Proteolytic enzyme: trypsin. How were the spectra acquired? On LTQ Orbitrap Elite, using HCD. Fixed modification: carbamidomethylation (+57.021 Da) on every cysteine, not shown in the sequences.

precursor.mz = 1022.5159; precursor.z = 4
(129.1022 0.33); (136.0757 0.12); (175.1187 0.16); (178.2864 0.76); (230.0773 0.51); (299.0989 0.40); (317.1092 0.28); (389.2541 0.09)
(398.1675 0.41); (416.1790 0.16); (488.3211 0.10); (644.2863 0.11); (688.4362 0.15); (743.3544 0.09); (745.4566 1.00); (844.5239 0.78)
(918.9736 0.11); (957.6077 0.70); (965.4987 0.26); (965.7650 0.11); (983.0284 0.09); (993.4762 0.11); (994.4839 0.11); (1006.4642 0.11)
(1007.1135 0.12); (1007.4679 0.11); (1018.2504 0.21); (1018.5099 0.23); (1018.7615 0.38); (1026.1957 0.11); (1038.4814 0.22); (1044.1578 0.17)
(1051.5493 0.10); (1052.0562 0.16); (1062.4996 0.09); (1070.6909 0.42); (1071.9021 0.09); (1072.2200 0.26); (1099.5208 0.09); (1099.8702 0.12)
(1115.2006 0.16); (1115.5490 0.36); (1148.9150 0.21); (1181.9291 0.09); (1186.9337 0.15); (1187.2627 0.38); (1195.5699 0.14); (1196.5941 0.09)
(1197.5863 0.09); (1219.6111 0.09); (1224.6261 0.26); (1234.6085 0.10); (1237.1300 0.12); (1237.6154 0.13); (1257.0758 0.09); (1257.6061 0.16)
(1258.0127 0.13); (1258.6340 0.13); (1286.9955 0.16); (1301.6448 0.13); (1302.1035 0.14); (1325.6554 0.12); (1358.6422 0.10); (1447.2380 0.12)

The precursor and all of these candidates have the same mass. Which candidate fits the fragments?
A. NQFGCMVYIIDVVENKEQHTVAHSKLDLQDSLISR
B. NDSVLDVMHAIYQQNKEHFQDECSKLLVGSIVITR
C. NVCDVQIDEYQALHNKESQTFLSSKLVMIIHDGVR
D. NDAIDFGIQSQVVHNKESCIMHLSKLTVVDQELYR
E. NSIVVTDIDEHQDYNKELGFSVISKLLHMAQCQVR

B = NDSVLDVMHAIYQQNKEHFQDECSKLLVGSIVITR. b and y ions matched: 2 for A, 27 for B, 1 for C, 3 for D and 1 for E.

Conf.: very high
Peak assignments:
136.0757  Y immonium
175.1187  y(1)
230.0773  b(2)
299.0989  b(3)-H2O
317.1092  b(3)
389.2541  y(3)
398.1675  b(4)-H2O
416.1790  b(4)
488.3211  y(4)
644.2863  b(6)
688.4362  y(6)
743.3544  b(7)
745.4566  y(7)
844.5239  y(8)
957.6077  y(9)
983.0284  y(17)++
993.4762  b(17)++
1006.4642  b(25)+++
1018.2504  p-NH3++++
1018.5099  p-NH3++++ M+1
1018.7615  p-NH3++++ M+2
1026.1957  y(26)+++
1044.1578  b(26)+++
1051.5493  y(18)++
1052.0562  y(18)++ M+1
1070.6909  y(10)
1071.9021  y(27)+++
1115.5490  y(28)+++
1186.9337  y(30)+++
1187.2627  y(30)+++ M+1
1195.5699  b(11)
1224.6261  y(31)+++
1237.1300  y(21)++
1257.0758  b(21)++
1358.6422  b(12)